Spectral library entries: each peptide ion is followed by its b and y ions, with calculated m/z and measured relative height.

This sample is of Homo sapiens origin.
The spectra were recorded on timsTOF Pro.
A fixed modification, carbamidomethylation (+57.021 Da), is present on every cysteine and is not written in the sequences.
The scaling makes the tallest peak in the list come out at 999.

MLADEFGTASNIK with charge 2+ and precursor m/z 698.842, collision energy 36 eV
431.196 | 521 b4
461.272 | 495 y4
532.309 | 999 y5
560.238 | 278 b5
690.378 | 678 y7
837.446 | 469 y8
966.489 | 521 y9
1081.516 | 704 y10
1152.553 | 565 y11

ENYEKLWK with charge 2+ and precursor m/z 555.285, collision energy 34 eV
333.192 | 430 y2
446.276 | 806 y3
536.199 | 999 b4
574.371 | 730 y4
777.378 | 978 b6
866.477 | 644 y6

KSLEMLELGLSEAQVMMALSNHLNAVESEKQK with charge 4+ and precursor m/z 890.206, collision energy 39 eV
458.261 | 401 b4
589.301 | 496 b5
619.341 | 873 y5
665.850 | 480 b12^2
701.368 | 488 b13^2
742.379 | 810 y13^2
798.921 | 897 y14^2
814.932 | 708 b15^2
831.428 | 645 b7
834.439 | 661 y15^2
880.452 | 669 b16^2
899.959 | 771 y16^2
944.512 | 260 b8
965.480 | 621 y17^2
1001.534 | 181 b9
1015.014 | 999 y18^2
1032.532 | 566 y9
1079.043 | 834 y19^2
1114.618 | 433 b10
1201.650 | 535 b11
1222.599 | 519 y22^2

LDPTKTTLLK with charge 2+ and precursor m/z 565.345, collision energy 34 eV
229.118 | 919 b2
373.281 | 579 y3
474.329 | 829 y4
575.376 | 534 y5
703.471 | 999 y6
757.409 | 500 b7
804.519 | 897 y7
870.493 | 454 b8
901.572 | 522 y8

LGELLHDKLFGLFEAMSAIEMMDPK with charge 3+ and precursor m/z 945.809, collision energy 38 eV
300.155 | 772 b3
806.940 | 999 b14^2
907.979 | 659 b16^2
934.437 | 965 y8
1019.588 | 307 b9
1152.510 | 919 y10
1239.118 | 818 b22^2
1333.157 | 795 y23^2

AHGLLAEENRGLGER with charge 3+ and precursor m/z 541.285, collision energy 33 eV
209.103 | 145 b2
266.125 | 113 b3
361.183 | 177 y3
379.209 | 113 b4
401.220 | 155 y7^2
465.741 | 148 y8^2
530.263 | 151 y9^2
531.289 | 164 y5
563.330 | 92 b6
565.781 | 243 y10^2
622.323 | 309 y11^2
678.865 | 238 y12^2
707.376 | 999 y13^2
724.368 | 102 b14^2
775.905 | 156 y14^2
930.475 | 113 y8
1059.518 | 56 y9

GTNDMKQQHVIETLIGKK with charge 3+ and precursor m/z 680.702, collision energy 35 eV
332.229 | 219 y3
445.313 | 467 y4
500.824 | 539 y9^2
519.187 | 671 b5
520.733 | 912 b9^2
558.397 | 671 y5
569.353 | 569 y10^2
570.267 | 999 b10^2
626.809 | 197 b11^2
647.282 | 605 b6
659.445 | 467 y6
697.412 | 882 y12^2
761.459 | 649 y13^2
775.340 | 270 b7
788.488 | 663 y7
798.396 | 678 b14^2
826.979 | 576 y14^2
884.493 | 335 y15^2
901.572 | 715 y8
903.399 | 489 b8
941.514 | 773 y16^2
947.496 | 416 b17^2
1000.640 | 576 y9
1040.458 | 321 b9
1137.699 | 262 y10

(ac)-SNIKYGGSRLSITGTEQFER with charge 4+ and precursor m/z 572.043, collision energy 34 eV
243.140 | 654 b4^2
484.228 | 999 y8^2
579.289 | 541 y4
584.286 | 706 y10^2
603.317 | 556 b11^2
708.331 | 856 y5
710.383 | 451 b13^2